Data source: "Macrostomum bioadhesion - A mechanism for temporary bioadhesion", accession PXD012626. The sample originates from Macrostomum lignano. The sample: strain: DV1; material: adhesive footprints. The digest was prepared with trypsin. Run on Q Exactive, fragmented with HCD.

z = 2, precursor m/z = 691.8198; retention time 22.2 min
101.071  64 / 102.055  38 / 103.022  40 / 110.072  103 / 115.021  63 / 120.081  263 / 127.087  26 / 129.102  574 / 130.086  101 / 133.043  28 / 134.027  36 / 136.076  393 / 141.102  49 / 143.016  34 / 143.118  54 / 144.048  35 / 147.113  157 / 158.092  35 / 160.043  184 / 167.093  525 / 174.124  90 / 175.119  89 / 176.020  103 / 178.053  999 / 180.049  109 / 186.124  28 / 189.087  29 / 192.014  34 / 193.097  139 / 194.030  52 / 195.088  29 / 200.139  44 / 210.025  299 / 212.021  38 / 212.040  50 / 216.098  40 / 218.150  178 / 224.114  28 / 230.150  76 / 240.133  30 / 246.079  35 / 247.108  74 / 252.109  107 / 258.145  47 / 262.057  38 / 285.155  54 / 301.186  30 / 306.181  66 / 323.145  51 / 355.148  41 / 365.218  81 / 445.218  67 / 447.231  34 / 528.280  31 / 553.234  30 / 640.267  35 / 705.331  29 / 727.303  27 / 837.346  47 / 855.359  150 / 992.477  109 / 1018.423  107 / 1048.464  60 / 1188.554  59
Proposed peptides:
1. (+57.02)-HGAETSSQYFAK (tentative, 60%)
2. H(+57.02)GAETSSQYFAK (doubtful, 30%)
The site of the modification is ambiguous.
Observed mass: 1381.625 Da
Fragment assignments for the leading candidate: 101.071: Q immonium | 102.055: E immonium | 110.072: H immonium | 120.081: F immonium | 129.102: y1-H2O | 130.086: y1-NH3 | 136.076: Y immonium | 147.113: y1 | 167.093: a1 | 195.088: b1 | 200.139: y2-H2O | 218.150: y2 | 224.114: a2 | 252.109: b2 | 323.145: b3 | 355.148: b7-H2O++ | 365.218: y3 | 528.280: y4 | 553.234: b5 | 640.267: b6 | 727.303: b7 | 837.346: b8-H2O | 855.359: b8 | 1018.423: b9 | 1188.554: y11